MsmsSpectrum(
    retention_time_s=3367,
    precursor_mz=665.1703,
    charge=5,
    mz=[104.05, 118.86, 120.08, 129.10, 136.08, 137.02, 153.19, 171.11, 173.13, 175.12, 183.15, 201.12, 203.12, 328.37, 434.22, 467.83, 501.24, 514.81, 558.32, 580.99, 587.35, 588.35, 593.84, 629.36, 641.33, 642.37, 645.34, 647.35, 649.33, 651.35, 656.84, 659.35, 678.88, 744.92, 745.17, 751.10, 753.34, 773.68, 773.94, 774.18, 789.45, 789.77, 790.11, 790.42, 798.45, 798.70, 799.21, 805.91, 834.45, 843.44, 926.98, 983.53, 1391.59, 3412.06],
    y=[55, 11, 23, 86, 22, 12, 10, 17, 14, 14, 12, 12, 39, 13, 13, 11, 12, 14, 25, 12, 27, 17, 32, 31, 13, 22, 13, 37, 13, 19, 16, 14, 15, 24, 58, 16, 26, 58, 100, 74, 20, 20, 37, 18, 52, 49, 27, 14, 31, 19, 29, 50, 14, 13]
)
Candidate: MVDIRDILDENTRLPALVAASAEKLLGLER (0.90)
PTMs: none | Share of listed intensity explained: 26% | Protein match: Phospholipid/glycerol acyltransferase (Amuc_0593, B2UPF3) | Location: 9-38 | Taxon: Akkermansia muciniphila | Order not fixed by the main ion series: M1-I7, E10-A16, A22-L25, L26-E29
Matched peaks:
- y1+, 175.12
- y5+, 587.35
- y9++, 514.81
- y10++, 558.32
- y11++, 593.84
- y12++, 629.36
- y21+++, 751.10
- y22+++, 789.45
- b7+, 843.44
- b16++, 926.98
- b17++, 983.53
- a2+, 203.12
- int(ENTR), 501.24
- immonium M, 104.05

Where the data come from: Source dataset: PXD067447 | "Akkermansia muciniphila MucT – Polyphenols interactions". The sample comes from Akkermansia muciniphila ATCC BAA-835. The sample: strain: MucT (ATCC BAA-835); material: cells; medium: basal medium; treatment: vehicle control; time: 12 h. Digest: trypsin. Mass spectrometer: Orbitrap Exploris 480. Fragmentation method: HCD.